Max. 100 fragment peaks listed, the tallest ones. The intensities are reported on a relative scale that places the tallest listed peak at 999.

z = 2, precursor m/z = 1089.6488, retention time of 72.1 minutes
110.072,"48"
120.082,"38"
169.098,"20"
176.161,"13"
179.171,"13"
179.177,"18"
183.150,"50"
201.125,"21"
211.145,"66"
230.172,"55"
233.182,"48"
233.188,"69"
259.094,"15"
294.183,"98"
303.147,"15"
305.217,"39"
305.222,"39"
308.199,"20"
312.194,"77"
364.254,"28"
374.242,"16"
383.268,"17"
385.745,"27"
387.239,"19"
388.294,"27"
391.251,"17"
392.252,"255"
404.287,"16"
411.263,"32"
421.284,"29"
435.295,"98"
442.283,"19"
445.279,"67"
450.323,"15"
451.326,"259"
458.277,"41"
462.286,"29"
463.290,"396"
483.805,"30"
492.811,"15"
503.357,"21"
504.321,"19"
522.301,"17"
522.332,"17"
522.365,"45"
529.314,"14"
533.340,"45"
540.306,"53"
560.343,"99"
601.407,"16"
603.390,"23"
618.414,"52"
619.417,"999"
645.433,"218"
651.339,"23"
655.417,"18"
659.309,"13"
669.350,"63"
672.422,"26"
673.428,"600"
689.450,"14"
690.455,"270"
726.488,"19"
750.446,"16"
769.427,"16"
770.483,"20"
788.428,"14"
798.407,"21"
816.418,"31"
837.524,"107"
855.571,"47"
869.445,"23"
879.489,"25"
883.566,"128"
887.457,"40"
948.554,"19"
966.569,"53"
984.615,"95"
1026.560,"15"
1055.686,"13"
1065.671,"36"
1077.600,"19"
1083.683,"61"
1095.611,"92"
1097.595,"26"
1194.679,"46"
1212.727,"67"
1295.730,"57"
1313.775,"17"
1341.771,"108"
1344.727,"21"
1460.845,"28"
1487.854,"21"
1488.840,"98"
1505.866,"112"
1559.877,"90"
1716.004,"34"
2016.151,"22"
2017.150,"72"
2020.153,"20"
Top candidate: (+304.21)-SAPLPLTVEEFAPAK(+304.21) - high, 99%
Mods: a TMTpro tag on the N-terminus and a TMTpro tag on K15
Precursor mass error: +10.9 ppm
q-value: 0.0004
Protein: Apoptotic chromatin condensation inducer in the nucleus (Acin1, Q9JIX8)
Protein's organism: Mus musculus
Neutral mass: 2177.283 Da
Order not shown by the fragments: none
What each peak is: 451.33 y1, 522.37 y2, 619.42 y3, 690.46 y4, 837.52 y5, 966.57 y6, 1095.61 y7, 1194.68 y8, 1295.73 y9, 1505.87 y11, 1716.00 y13, 392.25 b1, 463.29 b2, 560.34 b3, 673.43 b4, 770.48 b5, 883.57 b6, 984.62 b7, 1083.68 b8, 1212.73 b9, 1341.77 b10, 1488.84 b11, 1559.88 b12, 601.41 y3-H2O, 948.55 y6-H2O, 1077.60 y7-H2O, 1487.85 y11-H2O, 445.28 b2-H2O, 655.42 b4-H2O, 1065.67 b8-H2O, 364.25 a1, 435.30 a2, 645.43 a4, 855.57 a6, 1055.69 a8, 1313.78 a10, 1460.85 a11, 169.10 int(AP), 183.15 int(PL-CO), 201.13 int(TV), 211.15 int(PL), 259.09 int(EE), 294.18 int(PLT-H2O), 308.20 int(PLP), 312.19 int(PLT), 411.26 int(PLTV), 421.28 int(PLPL), 522.33 int(PLPLT), 540.31 int(PLTVE), 669.35 int(PLTVEE), 120.08 immonium F, 305.22 intact tag

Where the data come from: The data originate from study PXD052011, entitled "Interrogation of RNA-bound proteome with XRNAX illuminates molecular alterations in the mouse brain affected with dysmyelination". The origin of the sample is Mus musculus. Recorded for this sample: material: whole brain. Proteolysis was carried out with trypsin. The instrument in this experiment was Q Exactive HF-X; ions were fragmented by HCD.